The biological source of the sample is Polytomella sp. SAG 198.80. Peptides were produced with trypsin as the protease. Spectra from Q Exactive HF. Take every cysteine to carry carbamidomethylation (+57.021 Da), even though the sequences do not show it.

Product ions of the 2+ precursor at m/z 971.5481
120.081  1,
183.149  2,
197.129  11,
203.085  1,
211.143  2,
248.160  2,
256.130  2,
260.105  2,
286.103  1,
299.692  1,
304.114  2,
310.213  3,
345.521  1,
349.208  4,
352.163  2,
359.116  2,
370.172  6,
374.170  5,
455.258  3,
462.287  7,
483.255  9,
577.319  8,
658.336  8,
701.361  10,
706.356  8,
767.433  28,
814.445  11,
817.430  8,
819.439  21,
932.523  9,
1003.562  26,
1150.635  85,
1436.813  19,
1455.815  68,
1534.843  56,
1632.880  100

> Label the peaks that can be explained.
{"248.160": "y(2)", "349.208": "y(3)", "462.287": "y(4)", "577.319": "y(5)", "706.356": "y(6)", "819.439": "y(7)", "932.523": "y(8)", "1003.562": "y(9)", "1150.635": "y(10)", "1632.880": "y(15)", "197.129": "b(2)", "310.213": "b(3)", "183.149": "int. PI-CO", "211.143": "int. PI", "256.130": "int. PAS", "370.172": "int. PASN", "483.255": "int. PASNI", "120.081": "imm(F)"}

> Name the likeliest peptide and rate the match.
1. VPIPASNIFAILEDLTTK (0.99)

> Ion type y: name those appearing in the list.
y2, y3, y4, y5, y6, y7, y8, y9, y10 and y15.

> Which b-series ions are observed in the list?
b2 and b3.

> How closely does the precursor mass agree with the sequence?
Expected m/z 971.5484; deviation -0.3 ppm.

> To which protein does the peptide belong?
6-phosphogluconolactonase (PPAR00522_LOCUS5963, A0A7S0UUJ4, Polytomella parva), residues 191 to 208.